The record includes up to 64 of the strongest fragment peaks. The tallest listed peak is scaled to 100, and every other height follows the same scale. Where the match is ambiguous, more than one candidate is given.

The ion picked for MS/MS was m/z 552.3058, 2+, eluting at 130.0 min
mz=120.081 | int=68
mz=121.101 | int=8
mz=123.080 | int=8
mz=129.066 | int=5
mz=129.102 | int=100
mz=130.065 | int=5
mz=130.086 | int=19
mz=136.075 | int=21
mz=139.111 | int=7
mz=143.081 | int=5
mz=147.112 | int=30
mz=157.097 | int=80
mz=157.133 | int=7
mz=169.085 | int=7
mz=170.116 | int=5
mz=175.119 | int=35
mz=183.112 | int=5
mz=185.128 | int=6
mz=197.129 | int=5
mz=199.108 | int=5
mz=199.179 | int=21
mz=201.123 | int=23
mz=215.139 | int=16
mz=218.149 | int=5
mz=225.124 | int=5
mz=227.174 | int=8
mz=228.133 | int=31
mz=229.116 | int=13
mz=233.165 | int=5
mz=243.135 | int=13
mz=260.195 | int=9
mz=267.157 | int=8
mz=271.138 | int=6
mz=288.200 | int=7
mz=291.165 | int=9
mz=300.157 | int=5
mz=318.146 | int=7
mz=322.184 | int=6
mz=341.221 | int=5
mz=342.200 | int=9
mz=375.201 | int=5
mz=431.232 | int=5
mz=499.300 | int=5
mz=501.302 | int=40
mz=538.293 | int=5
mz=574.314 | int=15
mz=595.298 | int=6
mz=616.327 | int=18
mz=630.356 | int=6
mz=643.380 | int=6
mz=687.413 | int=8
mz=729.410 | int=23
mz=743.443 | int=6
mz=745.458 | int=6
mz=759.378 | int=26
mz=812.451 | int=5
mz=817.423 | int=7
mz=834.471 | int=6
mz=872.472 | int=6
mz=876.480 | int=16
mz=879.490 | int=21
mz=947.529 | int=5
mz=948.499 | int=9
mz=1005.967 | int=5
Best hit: (carb)-LAFLDPISGK
Assignment confidence: very high
Modified residues: carbamylation on the N-terminus | Molecular formula: C51H82N12O15 | Precursor error: -4.7 ppm | Share of listed intensity explained: 54% | Bonds covered: 7 of 9 | Protein's organism: Homo sapiens | Precursor neutral mass: 1102.597 Da
Labelled peaks:
mz,ion
129.102,a1
157.097,b1
120.081,Imm-F
501.302,y5
228.133,b2
147.112,y1
201.123,int. IS
729.410,y7
130.086,y1-NH3
616.327,y6
876.480,y8
229.116,int. LD
291.165,y3
183.112,int. IS-H2O
300.157,y6-NH3²⁺
375.201,b3

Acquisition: Sample from Homo sapiens. The sample: run type: fraction series; strain: HEK293; material: cells; dose: 1 mg peptide; fraction: 01. Proteins were digested with trypsin. The spectra were recorded with HCD fragmentation.